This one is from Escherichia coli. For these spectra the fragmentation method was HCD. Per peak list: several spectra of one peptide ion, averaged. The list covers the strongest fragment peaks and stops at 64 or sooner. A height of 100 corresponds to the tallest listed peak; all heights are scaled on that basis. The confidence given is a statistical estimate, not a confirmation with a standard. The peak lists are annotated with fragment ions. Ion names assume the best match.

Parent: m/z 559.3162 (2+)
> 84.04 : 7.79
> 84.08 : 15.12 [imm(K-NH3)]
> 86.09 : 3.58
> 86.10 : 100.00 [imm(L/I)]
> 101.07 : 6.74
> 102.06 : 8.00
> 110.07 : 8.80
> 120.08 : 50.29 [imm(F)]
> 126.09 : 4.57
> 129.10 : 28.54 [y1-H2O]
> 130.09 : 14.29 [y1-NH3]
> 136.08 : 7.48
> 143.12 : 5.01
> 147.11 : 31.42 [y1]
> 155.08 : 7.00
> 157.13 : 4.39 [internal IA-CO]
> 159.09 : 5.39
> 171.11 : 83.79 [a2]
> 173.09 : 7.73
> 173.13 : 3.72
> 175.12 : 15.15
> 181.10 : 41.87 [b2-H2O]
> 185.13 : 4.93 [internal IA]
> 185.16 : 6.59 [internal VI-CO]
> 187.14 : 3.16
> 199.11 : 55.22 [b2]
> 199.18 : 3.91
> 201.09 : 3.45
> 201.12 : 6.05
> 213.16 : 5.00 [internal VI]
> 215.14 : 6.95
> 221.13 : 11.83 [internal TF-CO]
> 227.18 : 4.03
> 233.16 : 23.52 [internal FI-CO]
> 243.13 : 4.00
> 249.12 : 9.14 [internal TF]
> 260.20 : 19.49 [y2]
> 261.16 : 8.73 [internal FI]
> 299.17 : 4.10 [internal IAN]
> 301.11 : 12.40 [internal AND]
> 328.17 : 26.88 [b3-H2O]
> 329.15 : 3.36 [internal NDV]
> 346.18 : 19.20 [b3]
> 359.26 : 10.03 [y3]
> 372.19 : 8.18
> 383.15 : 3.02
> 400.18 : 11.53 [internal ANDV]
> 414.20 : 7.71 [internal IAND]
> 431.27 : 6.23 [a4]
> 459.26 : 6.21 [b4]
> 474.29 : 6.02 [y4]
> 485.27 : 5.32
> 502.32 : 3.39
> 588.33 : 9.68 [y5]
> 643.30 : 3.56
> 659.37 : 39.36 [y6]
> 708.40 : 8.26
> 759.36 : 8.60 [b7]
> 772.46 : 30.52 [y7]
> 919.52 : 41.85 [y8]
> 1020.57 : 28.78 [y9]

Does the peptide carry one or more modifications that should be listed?
No, there is none to report.

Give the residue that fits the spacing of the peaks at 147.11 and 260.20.
The gap amounts to 113.09; the matching residue is leucine or isoleucine (L/I) at residue mass 113.08.

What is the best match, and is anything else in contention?
1) PTFIANDVIK, probability 99%